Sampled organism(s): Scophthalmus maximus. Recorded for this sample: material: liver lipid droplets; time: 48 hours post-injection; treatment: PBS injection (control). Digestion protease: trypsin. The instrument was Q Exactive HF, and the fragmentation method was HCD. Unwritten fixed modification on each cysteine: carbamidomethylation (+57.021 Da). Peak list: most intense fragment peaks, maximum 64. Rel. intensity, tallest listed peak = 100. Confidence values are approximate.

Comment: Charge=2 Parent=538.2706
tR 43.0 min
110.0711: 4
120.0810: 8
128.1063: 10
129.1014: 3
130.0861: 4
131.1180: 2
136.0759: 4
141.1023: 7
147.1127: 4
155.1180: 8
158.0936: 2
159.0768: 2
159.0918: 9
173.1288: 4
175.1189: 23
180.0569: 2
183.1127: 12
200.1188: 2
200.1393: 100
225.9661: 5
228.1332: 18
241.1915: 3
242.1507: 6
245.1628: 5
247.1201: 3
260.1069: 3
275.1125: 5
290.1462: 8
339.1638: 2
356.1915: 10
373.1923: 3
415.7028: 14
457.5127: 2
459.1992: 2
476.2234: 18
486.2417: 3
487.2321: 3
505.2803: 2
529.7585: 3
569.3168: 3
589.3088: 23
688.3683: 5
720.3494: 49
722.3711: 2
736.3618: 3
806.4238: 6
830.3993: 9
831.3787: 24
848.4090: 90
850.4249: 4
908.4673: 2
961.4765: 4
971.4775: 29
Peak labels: y1 at 175.1189, y2 at 290.1462, y3 at 476.2234, y4 at 589.3088, y5 at 720.3494, y6 at 848.4090, b2 at 228.1332, b3 at 356.1915, b4 at 487.2321, y1-NH3 at 158.0936, y3-NH3 at 459.1992, y6-H2O at 830.3993, y6-NH3 at 831.3787, y6-H2O++ at 415.7028, b3-NH3 at 339.1638, a2 at 200.1393, p-NH3++ at 529.7585, IQ internal at 242.1507, QM internal at 260.1069, IQM internal at 373.1923, immonium W at 159.0918
Rank 1: NIQMLWDR
Probability: 99%
Runners-up: none
Elemental formula: C47H74N14O13S
Cleavages seen: 6 of 7
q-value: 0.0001
Protein match: Dehydrogenase/reductase 9 (DHRS9, A0A2U9AVC4)
Residues: 222-229
Measured neutral mass: 1074.527 Da
Residues whose order the peaks leave open: N1-I2